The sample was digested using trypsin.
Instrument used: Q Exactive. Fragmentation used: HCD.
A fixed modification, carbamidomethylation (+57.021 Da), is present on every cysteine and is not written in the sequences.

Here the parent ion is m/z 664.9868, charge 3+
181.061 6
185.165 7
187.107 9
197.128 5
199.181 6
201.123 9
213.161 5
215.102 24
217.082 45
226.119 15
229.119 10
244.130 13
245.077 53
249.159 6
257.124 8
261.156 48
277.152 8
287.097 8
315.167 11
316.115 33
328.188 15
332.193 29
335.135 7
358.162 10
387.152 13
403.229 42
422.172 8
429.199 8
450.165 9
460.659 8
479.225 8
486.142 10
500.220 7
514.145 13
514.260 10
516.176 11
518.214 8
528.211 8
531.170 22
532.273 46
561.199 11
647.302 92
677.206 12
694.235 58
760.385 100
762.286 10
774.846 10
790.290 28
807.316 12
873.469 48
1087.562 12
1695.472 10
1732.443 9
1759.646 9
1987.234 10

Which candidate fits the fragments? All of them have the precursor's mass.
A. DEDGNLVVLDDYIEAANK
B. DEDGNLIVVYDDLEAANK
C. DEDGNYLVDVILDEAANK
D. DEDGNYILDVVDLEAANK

Select C (DEDGNYLVDVILDEAANK). b and y ions that find a matching peak: 6 for A, 7 for B, 12 for C and 9 for D.

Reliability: 0.99
Interpreted peaks: 185.17 -> internal LV-CO, 187.11 -> internal VD-CO, 201.12 -> internal LD-CO, 213.16 -> internal LV, 215.10 -> internal VD, 217.08 -> a2, 229.12 -> internal LD, 244.13 -> y2-NH3, 245.08 -> b2, 257.12 -> internal AAN, 261.16 -> y2, 287.10 -> internal DGN, 315.17 -> y3-NH3, 316.12 -> internal DEA, 328.19 -> internal LVD, 332.19 -> y3, 335.14 -> internal GNY, 358.16 -> internal LDE, 387.15 -> internal DEAA, 403.23 -> y4, 429.20 -> internal LDEA, 450.17 -> internal DGNY, 514.15 -> b5-NH3, 514.26 -> y5-H2O, 531.17 -> b5, 532.27 -> y5, 647.30 -> y6, 677.21 -> b6-NH3, 694.24 -> b6, 760.39 -> y7, 790.29 -> b7-NH3, 807.32 -> b7, 873.47 -> y8, 1087.56 -> y10